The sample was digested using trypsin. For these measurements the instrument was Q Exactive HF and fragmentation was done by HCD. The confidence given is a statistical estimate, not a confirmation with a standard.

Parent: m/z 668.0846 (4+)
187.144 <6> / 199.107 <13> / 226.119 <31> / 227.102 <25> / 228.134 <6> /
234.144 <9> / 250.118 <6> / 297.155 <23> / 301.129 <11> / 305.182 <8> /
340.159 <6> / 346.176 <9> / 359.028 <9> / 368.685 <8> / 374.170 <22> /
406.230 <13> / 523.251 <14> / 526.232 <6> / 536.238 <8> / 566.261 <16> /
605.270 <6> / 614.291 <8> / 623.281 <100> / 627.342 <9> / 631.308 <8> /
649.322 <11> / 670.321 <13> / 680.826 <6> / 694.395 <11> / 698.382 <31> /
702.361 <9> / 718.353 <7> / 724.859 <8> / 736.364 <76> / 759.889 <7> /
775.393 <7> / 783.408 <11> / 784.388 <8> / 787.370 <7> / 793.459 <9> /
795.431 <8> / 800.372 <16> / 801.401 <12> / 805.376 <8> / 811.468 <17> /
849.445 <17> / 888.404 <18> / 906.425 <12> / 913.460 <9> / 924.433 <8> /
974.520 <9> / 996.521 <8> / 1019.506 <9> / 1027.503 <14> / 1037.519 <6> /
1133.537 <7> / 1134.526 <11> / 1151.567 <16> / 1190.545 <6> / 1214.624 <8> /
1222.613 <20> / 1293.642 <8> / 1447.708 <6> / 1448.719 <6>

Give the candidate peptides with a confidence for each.
TPSYSISSTLNPQAPEFILGC[Carbamidomethyl]TASK, 99%

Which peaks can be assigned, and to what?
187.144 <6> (none) / 199.107 <13> (b2) / 226.119 <31> (int(PQ)) / 227.102 <25> (int(PE)) / 228.134 <6> (int(LN)) /
234.144 <9> (y2) / 250.118 <6> (none) / 297.155 <23> (int(PQA)) / 301.129 <11> (none) / 305.182 <8> (y3) /
340.159 <6> (none) / 346.176 <9> (none) / 359.028 <9> (none) / 368.685 <8> (y7(2+)) / 374.170 <22> (int(PEF)) /
406.230 <13> (y4) / 523.251 <14> (int(PQAPE)) / 526.232 <6> (none) / 536.238 <8> (b5) / 566.261 <16> (y5) /
605.270 <6> (y6-H2O) / 614.291 <8> (none) / 623.281 <100> (y6) / 627.342 <9> (none) / 631.308 <8> (b6-H2O) /
649.322 <11> (b6) / 670.321 <13> (int(PQAPEF)) / 680.826 <6> (none) / 694.395 <11> (none) / 698.382 <31> (none) /
702.361 <9> (y13-H2O(2+)) / 718.353 <7> (b7-H2O) / 724.859 <8> (none) / 736.364 <76> (b7) / 759.889 <7> (y14(2+)) /
775.393 <7> (none) / 783.408 <11> (none) / 784.388 <8> (none) / 787.370 <7> (none) / 793.459 <9> (none) /
795.431 <8> (none) / 800.372 <16> (none) / 801.401 <12> (none) / 805.376 <8> (b8-H2O) / 811.468 <17> (none) /
849.445 <17> (y8) / 888.404 <18> (none) / 906.425 <12> (b9-H2O) / 913.460 <9> (none) / 924.433 <8> (b9) /
974.520 <9> (none) / 996.521 <8> (y9) / 1019.506 <9> (b10-H2O) / 1027.503 <14> (none) / 1037.519 <6> (b10) /
1133.537 <7> (b11-H2O) / 1134.526 <11> (b11-NH3) / 1151.567 <16> (b11) / 1190.545 <6> (none) / 1214.624 <8> (none) /
1222.613 <20> (y11) / 1293.642 <8> (y12) / 1447.708 <6> (b14) / 1448.719 <6> (b14 13C)

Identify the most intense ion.
Peak at m/z 623.281, assigned y6: the last 6 residues (GCTASK), charge 1+.

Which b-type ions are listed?
b2, b5, b6, b7, b9, b10, b11 and b14.